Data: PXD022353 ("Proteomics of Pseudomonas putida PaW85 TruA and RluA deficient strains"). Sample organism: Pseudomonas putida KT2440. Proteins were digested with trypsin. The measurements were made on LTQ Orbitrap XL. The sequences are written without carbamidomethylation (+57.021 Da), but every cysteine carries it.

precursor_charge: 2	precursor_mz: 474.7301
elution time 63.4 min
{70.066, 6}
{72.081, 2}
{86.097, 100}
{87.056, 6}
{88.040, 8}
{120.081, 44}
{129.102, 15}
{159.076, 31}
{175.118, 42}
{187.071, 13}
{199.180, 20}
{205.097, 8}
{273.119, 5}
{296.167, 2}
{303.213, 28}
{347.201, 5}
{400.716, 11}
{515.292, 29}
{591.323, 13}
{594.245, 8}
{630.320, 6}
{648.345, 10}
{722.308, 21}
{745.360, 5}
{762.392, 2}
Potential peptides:
  DANGPFATR (confident)
Modified residues: none; Formula: C40H61N13O14; Error: -0.5 ppm; Matched intensity: 43%; Bonds covered: 5 of 8; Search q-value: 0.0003; Species: Pseudomonas putida; Observed mass: 947.446 Da
Fragment annotation: y1 = 175.118 | y3 = 347.201 | y5 = 591.323 | y5^2 = 296.167 | y6 = 648.345 | y7 = 762.392 | b2 = 187.071 | y7-NH3 = 745.360 | a1 = 88.040 | a2 = 159.076 | a3 = 273.119 | P immonium = 70.066 | N immonium = 87.056 | F immonium = 120.081